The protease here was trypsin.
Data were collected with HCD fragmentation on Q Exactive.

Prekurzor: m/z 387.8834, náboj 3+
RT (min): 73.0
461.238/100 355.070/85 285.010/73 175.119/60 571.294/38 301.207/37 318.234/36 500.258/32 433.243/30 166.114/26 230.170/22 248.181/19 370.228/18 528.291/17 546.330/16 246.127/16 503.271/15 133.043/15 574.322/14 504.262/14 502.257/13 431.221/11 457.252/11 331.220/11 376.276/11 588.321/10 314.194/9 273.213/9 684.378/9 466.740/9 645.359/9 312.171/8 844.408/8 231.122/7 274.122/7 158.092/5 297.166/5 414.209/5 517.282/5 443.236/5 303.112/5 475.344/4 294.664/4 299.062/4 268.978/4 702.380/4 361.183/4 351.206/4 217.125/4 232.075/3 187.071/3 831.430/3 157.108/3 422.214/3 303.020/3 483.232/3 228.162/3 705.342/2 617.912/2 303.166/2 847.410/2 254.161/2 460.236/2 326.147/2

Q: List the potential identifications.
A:
1. [+229.1629]-AC[+57.0215]IAGERR (0.99)

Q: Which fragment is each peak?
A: [(133.04, "Imm-C(cam)"), (157.11, "y1-H2O+"), (158.09, "y1-NH3+"), (166.11, "y2++"), (175.12, "y1+"), (187.07, "internal GE"), (230.17, "whole tag"), (246.13, "internal C[+57.0215]I-CO"), (273.21, "a1+"), (274.12, "internal C[+57.0215]I"), (294.66, "y5++"), (301.21, "b1+"), (314.19, "y2-NH3+"), (331.22, "y2+"), (351.21, "y6++"), (414.21, "internal AGER"), (422.21, "y7-H2O++"), (431.22, "y7++"), (433.24, "a2+"), (461.24, "b2+"), (500.26, "y4-NH3+"), (517.28, "y4+"), (546.33, "a3+"), (571.29, "y5-NH3+"), (574.32, "b3+"), (588.32, "y5+"), (645.36, "b4+"), (702.38, "b5+"), (831.43, "b6+"), (844.41, "y7-NH3+")]

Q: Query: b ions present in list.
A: b1, b2, b3, b4, b5 and b6.

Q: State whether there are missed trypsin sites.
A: 1 left uncut: after R7.

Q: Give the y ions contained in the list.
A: y1, y2, y4, y5, y6 and y7.

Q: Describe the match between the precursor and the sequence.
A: The error is -0.3 ppm relative to the theoretical m/z of 387.8835.